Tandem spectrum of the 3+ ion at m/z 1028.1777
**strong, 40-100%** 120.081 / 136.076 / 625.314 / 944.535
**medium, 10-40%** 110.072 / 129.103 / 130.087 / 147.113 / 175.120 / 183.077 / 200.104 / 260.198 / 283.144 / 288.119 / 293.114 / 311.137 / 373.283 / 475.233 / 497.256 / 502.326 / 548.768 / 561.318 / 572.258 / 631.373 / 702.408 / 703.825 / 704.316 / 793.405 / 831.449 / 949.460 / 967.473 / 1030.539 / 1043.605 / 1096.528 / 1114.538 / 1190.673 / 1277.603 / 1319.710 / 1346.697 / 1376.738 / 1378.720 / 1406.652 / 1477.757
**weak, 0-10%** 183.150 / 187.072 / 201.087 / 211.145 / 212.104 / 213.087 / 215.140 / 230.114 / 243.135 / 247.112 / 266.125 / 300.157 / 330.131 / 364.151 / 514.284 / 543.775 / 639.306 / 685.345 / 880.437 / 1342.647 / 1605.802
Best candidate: VM(ox)IHQPASSFYEAQTGEFVLEAEELLK
Confidence: high, 99%
Competing matches: nothing close
Mods: oxidation on M2; Formula: C139H212N32O45S; Theoretical neutral mass: 3081.5005 Da; Intensity explained: 83%; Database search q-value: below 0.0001; Measured neutral mass: 3081.511 Da
Fragment ions: y1 at 147.11, y2 at 260.20, y3 at 373.28, y4 at 502.33, y5 at 631.37, y6 at 702.41, y7 at 831.45, y8 at 944.54, y9 at 1043.61, y10 at 1190.67, y11 at 1319.71, y12 at 1376.74, b2 at 247.11, b4 at 497.26, b5 at 625.31, b7 at 793.41, b8 at 880.44, b9 at 967.47, b10 at 1114.54, b11 at 1277.60, b11++ at 639.31, b12 at 1406.65, b12++ at 703.83, y1-H2O at 129.10, y1-NH3 at 130.09, b5-CH4SO at 561.32, b9-H2O at 949.46, b9-H2O++ at 475.23, b10-H2O at 1096.53, b10-H2O++ at 548.77, b12-CH4SO at 1342.65, EA-H2O internal at 183.08, GE internal at 187.07, AQ internal at 200.10, EA internal at 201.09, QT-H2O internal at 212.10, LE-CO internal at 215.14, QT internal at 230.11, LE internal at 243.14, HQ internal at 266.13, TGE internal at 288.12, YE internal at 293.11, EAE internal at 330.13, YEA internal at 364.15, H immonium at 110.07, F immonium at 120.08, Y immonium at 136.08

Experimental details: enzyme=trypsin. Fragmentation was done with HCD.